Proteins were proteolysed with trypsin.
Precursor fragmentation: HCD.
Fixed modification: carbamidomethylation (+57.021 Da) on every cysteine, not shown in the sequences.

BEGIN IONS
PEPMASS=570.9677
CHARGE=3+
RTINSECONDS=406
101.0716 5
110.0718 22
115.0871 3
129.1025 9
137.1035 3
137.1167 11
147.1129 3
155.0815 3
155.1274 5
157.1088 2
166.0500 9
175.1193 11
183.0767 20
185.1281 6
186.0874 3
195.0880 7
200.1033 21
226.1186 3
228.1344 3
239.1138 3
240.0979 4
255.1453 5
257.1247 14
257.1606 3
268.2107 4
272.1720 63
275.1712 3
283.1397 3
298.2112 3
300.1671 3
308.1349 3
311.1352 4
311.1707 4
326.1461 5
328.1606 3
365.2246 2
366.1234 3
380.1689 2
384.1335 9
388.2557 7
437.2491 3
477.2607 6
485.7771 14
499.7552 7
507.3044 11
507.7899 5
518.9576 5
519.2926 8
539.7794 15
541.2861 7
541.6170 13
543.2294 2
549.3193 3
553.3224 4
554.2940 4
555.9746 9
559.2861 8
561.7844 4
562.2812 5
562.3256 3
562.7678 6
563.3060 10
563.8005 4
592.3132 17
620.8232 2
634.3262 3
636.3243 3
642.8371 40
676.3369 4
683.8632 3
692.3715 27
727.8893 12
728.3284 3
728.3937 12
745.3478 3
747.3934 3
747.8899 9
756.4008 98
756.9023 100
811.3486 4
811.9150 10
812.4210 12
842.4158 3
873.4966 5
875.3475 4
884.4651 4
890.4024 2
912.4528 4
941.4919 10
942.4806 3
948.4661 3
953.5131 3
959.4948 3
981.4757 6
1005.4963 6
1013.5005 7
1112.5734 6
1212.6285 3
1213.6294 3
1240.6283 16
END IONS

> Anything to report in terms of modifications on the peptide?
The answer is no.

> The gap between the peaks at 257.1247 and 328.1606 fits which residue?
The spacing of 71.0359 matches alanine (A), whose residue mass is 71.0371.

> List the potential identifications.
AQGAVTGKPRGEGTEPR, probability 99%

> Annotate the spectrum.
101.0716: imm. Q; 157.1088: y1-H2O; 175.1193: y1; 183.0767: b2-NH3; 186.0874: int QG; 200.1033: b2; 228.1344: int GAV; 239.1138: b3-H2O; 240.0979: b3-NH3; 255.1453: y2-NH3; 257.1247: b3; 272.1720: y2; 300.1671: a4; 311.1352: b4-NH3; 328.1606: b4; 499.7552: y9 2+; 559.2861: y5; 563.8005: y10 2+; 592.3132: y11 2+; 634.3262: y12-NH3 2+; 642.8371: y12 2+; 683.8632: y13-NH3 2+; 692.3715: y13 2+; 727.8893: y14 2+; 728.3284: y7-NH3; 728.3937: y14 2+ isotope; 745.3478: y7; 747.3934: y15-H2O 2+; 747.8899: y15-NH3 2+; 756.4008: y15 2+; 756.9023: y15 2+ isotope; 811.9150: y16-NH3 2+; 812.4210: y16-NH3 2+ isotope; 981.4757: y9-NH3